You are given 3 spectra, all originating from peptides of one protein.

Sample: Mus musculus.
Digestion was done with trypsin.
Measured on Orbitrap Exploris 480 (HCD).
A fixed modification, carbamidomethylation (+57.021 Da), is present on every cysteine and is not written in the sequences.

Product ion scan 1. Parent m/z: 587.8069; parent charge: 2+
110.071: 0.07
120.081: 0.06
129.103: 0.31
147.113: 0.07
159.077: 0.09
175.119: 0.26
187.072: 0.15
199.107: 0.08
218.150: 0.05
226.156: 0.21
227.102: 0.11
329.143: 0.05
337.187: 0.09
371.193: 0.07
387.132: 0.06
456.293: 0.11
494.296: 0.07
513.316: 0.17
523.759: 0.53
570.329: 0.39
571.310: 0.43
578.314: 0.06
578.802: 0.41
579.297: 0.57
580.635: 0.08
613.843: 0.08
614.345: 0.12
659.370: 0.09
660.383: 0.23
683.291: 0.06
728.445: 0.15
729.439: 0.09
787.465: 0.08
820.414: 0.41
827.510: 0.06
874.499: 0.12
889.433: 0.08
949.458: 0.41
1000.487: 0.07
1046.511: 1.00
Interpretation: KPECFGPALR
Chance of being right: 99%
Close rivals: -
Annotation: 1046.511: y9 | 579.297: prec-NH3++ | 523.759: y9++ | 820.414: y7 | 949.458: y8 | 578.802: prec-H2O++ | 175.119: y1 | 660.383: y6 | 226.156: b2 | 513.316: y5 | 456.293: y4 | 227.102: internal PE | 337.187: b3-H2O | 199.107: internal PE-CO | 1000.487: b9 | 387.132: internal PEC | 120.081: imm(F)

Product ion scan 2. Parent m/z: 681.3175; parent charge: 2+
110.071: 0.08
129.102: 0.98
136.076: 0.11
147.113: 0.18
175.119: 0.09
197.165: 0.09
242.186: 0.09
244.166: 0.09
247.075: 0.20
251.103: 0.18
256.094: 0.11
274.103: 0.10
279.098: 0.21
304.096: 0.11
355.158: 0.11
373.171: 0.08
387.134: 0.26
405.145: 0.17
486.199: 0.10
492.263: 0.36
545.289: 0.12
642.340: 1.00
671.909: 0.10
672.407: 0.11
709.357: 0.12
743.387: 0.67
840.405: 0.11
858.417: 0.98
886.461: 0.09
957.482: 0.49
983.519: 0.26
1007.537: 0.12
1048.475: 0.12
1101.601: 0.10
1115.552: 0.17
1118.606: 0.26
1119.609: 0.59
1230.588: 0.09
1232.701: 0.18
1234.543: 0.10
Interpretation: MDGTVDTPPCLR
Chance of being right: 99%
Close rivals: -
Annotation: 642.340: y5 | 858.417: y7 | 743.387: y6 | 957.482: y8 | 387.134: b4-H2O | 247.075: b2 | 1115.552: y10 | 405.145: b4 | 545.289: y4 | 304.096: b3 | 840.405: y7-H2O | 256.094: internal DGT-H2O | 486.199: b5-H2O | 274.103: internal DGT | 175.119: y1 | 1230.588: y11 | 373.171: internal DGTV

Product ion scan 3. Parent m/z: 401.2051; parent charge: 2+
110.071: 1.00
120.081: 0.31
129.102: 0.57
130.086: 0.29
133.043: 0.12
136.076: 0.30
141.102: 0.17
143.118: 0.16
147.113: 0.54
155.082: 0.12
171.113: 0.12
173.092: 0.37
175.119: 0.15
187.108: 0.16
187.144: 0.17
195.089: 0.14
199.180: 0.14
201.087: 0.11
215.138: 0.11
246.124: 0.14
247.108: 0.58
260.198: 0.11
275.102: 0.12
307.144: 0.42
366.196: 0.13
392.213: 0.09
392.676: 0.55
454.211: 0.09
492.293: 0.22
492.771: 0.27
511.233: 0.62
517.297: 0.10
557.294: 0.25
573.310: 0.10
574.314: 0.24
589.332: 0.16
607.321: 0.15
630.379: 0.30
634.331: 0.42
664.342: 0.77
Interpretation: HGDIFGR
Chance of being right: 99%
Close rivals: -
Annotation: 110.071: imm(H) | 664.342: y6 | 120.081: imm(F) | 492.293: y4 | 607.321: y5 | 175.119: y1 | 195.089: b2

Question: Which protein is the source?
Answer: Ryanodine receptor 1 (Ryr1, E9PZQ0).